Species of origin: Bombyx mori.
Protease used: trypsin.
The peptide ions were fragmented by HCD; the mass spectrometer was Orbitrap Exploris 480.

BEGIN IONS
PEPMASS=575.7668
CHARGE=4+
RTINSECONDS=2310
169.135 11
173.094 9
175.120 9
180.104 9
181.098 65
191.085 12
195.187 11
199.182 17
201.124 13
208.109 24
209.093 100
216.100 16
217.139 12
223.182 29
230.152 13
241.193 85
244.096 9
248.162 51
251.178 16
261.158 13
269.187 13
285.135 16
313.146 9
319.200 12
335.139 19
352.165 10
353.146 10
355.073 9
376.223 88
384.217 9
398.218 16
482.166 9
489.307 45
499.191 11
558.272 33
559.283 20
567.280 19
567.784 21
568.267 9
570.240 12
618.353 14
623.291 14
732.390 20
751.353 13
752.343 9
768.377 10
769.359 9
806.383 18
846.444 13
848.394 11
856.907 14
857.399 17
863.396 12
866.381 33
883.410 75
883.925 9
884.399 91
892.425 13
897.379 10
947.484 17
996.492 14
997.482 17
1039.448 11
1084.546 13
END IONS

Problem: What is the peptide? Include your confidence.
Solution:
* QPGSM(ox)ATNEHFHTNNEIGATK, 99%

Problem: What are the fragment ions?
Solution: 173.094 is int. AT, 180.104 is y4-NH3^2, 208.109 is b2-H2O, 209.093 is b2-NH3, 216.100 is int. TN, 230.152 is y2-H2O, 244.096 is int. NE, 248.162 is y2, 285.135 is int. HF, 319.200 is y3, 352.165 is b4-H2O, 353.146 is b4-NH3, 376.223 is y4, 489.307 is y5, 570.240 is b6-H2O, 618.353 is y6, 732.390 is y7, 806.383 is y14^2, 846.444 is y8, 848.394 is y15-NH3^2, 856.907 is y15^2, 883.410 is y16-H2O^2, 883.925 is y16-NH3^2, 892.425 is y16^2, 897.379 is b16-H2O^2, 947.484 is y9, 1084.546 is y10

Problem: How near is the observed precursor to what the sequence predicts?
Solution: Taking 575.7645 as the calculated m/z, the error equals +4.1 ppm.